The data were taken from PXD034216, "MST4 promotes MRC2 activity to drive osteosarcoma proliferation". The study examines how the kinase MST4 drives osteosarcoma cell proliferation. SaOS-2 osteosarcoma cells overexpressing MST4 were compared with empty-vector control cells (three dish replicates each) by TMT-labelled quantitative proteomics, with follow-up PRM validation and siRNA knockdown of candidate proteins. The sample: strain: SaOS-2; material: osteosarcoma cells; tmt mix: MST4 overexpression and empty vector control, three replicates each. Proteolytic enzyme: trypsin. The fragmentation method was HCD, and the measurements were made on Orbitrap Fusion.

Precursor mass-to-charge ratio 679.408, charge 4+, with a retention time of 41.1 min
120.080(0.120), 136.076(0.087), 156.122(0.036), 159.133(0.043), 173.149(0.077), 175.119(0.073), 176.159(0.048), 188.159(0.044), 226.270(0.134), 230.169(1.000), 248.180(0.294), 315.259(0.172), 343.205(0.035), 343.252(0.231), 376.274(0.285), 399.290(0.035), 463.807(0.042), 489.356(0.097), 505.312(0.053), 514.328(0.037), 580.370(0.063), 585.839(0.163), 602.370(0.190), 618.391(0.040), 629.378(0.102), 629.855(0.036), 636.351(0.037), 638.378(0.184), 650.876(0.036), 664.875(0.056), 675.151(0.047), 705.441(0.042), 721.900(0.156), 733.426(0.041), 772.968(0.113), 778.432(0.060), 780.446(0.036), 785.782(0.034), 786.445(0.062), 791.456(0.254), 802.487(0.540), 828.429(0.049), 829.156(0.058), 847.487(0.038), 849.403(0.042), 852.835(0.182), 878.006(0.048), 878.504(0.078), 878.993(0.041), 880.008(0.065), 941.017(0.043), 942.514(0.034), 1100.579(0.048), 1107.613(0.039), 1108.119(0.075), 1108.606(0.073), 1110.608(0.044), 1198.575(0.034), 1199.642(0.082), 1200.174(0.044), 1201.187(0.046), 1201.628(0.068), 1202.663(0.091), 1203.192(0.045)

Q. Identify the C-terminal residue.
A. Lysine, i.e. K.

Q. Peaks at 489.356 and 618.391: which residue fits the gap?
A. The observed gap, 129.035, agrees with the residue mass of glutamate (E), 129.043.

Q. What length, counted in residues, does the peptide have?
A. 16 residues long.

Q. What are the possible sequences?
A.
- (tmt)-LPK(tmt)EEDSANLK(tmt)PSELK(tmt) [0.99]

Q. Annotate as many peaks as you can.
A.
mz,ion
230.17,whole tag
802.49,y5
376.27,y1
791.46,y15+++
343.25,b1
638.38,b11+++
315.26,a1
585.84,b6++
721.90,b9++
772.97,y10++
489.36,y2
580.37,y6++
778.43,b10++
664.88,b8++
828.43,PK(tmt)EED internal
675.15,precursor-NH3++++
705.44,y4
463.81,b4++
618.39,y3
780.45,b15+++
399.29,b3++